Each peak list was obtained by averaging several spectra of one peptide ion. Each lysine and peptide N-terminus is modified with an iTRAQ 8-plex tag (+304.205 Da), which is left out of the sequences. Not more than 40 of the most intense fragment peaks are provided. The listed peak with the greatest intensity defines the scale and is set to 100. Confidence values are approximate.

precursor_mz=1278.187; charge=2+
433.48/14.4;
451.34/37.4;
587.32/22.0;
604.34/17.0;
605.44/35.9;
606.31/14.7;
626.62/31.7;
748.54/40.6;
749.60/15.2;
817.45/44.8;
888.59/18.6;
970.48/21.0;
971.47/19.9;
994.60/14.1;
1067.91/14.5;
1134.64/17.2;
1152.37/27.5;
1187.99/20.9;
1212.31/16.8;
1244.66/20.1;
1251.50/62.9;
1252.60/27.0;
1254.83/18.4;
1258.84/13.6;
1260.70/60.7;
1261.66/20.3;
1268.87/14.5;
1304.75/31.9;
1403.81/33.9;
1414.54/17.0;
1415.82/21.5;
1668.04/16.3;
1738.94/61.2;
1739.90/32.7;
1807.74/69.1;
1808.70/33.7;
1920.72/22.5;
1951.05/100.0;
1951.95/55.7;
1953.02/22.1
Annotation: 1951.05 y14 | 1807.74 b13 | 1738.94 y12 | 1951.95 y14 iso1 | 817.45 b5 | 748.54 y4 | 451.34 y1 | 605.44 b3 | 1403.81 y9 | 1808.70 b13 iso1 | 1739.90 y12 iso1 | 1304.75 y8 | 587.32 b3-H2O | 888.59 b6 | 1134.64 b8-H2O | 1668.04 y11 | 749.60 y4 iso1 | 606.31 b3 iso1 | 994.60 y6
Rank 1: QTAPDATYVYFMDLLAK (99%)
Elemental formula: C104[13C]14H183N25[15N]2O33S; Calculated monoisotopic mass: 2554.3603 Da; Organism: Arabidopsis thaliana; Stretches of unproven order: Q1-A3, P4-D5, T7-Y8, Y10-F11, M12-D13, L14-A16

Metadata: The sample originates from Arabidopsis thaliana. Peptides were fragmented with CID. MS2 resolution: low (0.5 m/z tolerance).